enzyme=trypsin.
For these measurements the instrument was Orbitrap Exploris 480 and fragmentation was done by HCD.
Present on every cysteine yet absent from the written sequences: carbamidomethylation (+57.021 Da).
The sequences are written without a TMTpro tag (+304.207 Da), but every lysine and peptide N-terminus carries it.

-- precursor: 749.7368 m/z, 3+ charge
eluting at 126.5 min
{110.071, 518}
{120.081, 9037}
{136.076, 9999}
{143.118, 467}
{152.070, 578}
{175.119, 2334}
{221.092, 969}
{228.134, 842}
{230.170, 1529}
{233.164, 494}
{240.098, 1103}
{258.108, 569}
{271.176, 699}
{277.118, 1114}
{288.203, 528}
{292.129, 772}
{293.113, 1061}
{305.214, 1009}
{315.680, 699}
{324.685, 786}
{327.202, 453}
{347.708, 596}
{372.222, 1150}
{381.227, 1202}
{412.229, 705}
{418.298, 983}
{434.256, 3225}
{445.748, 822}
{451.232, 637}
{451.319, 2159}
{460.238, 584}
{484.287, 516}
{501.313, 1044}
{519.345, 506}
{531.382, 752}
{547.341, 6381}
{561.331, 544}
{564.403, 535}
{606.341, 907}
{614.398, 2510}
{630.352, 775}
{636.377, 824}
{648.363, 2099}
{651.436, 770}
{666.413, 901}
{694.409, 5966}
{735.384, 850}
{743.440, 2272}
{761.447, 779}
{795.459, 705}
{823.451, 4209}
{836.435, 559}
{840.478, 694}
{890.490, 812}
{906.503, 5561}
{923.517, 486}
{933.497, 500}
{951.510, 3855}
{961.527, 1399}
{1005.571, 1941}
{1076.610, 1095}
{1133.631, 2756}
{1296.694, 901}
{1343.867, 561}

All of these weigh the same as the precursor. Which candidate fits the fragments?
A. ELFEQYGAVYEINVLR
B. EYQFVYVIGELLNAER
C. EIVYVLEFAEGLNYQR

ELFEQYGAVYEINVLR, option A. The b and y ion matches total 16 for A, 3 for B and 3 for C.

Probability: 0.99
Annotated peaks: 120.081 (F immonium) | 136.076 (Y immonium) | 175.119 (y1) | 221.092 (YG internal) | 228.134 (IN internal) | 240.098 (EQ-H2O internal) | 258.108 (EQ internal) | 271.176 (y2-NH3) | 277.118 (FE internal) | 288.203 (y2) | 292.129 (QY internal) | 293.113 (YE internal) | 305.214 (tag ion) | 327.202 (INV internal) | 372.222 (y6++) | 434.256 (b1) | 484.287 (y4-NH3) | 501.313 (y4) | 519.345 (a2) | 547.341 (b2) | 614.398 (y5) | 666.413 (a3) | 694.409 (b3) | 743.440 (y6) | 795.459 (a4) | 823.451 (b4) | 906.503 (y7) | 923.517 (a5) | 933.497 (b5-H2O) | 951.510 (b5) | 1005.571 (y8) | 1076.610 (y9) | 1133.631 (y10) | 1296.694 (y11)
Probable second peptide in the scan: SVDETTQAMAFDGIIFQGQSLK, 4+, precursor 749.40. Ions: 451.319 (y1) | 564.403 (y2) | 606.341 (b3) | 651.436 (y3) | 735.384 (b4) | 836.435 (b5)